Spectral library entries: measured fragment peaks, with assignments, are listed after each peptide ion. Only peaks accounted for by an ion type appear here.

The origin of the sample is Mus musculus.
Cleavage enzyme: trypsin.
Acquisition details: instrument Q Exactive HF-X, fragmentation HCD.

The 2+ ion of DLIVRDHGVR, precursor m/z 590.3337
86.097|0.45 (immonium L/I)
110.071|0.33 (immonium H)
175.119|0.45 (y1)
201.125|0.20 (a2)
229.118|0.12 (b2)
453.741|0.15 (b8(2+))
468.268|1.00 (y4)
532.820|0.51 (y9(2+))
581.822|0.47 (precursor-NH3(2+))
712.397|0.69 (b6)
722.361|0.17 (y6-NH3)
821.441|0.14 (y7-NH3)
Conf.: 0.98

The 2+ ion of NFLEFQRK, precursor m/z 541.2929
84.081|0.17 (immonium K-NH3)
86.097|0.42 (immonium L/I)
120.081|0.43 (immonium F)
129.102|0.18 (y1-H2O)
130.086|0.07 (y1-NH3)
147.113|0.12 (y1)
234.123|1.00 (a2)
262.118|0.37 (b2)
358.176|0.05 (b3-NH3)
375.203|0.17 (b3)
410.737|0.15 (y6(2+))
431.271|0.07 (y3)
484.273|0.09 (y7(2+))
532.781|0.10 (precursor-NH3(2+))
578.341|0.31 (y4)
689.371|0.07 (y5-H2O)
690.356|0.06 (y5-NH3)
707.382|0.45 (y5)
820.467|0.43 (y6)
Conf.: 0.99